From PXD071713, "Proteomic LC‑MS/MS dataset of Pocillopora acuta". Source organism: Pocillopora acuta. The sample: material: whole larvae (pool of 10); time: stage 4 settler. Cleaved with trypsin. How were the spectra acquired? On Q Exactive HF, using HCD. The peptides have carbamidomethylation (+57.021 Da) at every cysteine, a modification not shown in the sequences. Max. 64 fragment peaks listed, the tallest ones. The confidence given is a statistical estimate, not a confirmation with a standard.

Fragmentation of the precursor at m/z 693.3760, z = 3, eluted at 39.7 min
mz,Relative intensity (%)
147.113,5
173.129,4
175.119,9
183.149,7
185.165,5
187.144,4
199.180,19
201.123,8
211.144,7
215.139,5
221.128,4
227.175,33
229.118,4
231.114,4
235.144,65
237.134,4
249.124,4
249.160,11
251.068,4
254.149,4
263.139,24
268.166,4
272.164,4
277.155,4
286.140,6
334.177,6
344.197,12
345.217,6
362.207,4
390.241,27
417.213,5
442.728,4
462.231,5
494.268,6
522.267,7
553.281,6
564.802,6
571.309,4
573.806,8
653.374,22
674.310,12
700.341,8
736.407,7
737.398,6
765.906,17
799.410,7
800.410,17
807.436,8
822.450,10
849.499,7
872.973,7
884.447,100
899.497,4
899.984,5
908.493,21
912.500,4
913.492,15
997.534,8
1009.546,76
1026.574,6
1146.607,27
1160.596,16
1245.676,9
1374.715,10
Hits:
- YVATLGVEVHPLVFYTNR	firm, 99%
Modifications: none
Monoisotopic mass: 2077.0997 Da
Share of listed intensity explained: 47%
Bonds covered: 13 of 17
Stretches of unproven order: Y1-V2, F14-N17
Fragment annotation: [(175.119, "y1"), (183.149, "internal PL-CO"), (187.144, "internal TL-CO"), (201.123, "internal VE-CO"), (211.144, "internal PL"), (215.139, "internal TL"), (229.118, "internal VE"), (235.144, "a2"), (237.134, "internal VH"), (263.139, "b2"), (286.140, "internal GVE"), (334.177, "b3"), (417.213, "b4-H2O"), (564.802, "y9-H2O²⁺"), (573.806, "y9²⁺"), (700.341, "y5"), (737.398, "y12²⁺"), (765.906, "y13²⁺"), (799.410, "y6"), (822.450, "y14²⁺"), (872.973, "y15²⁺"), (899.984, "y16-NH3²⁺"), (908.493, "y16²⁺"), (912.500, "y7"), (1009.546, "y8"), (1146.607, "y9"), (1245.676, "y10"), (1374.715, "y11")]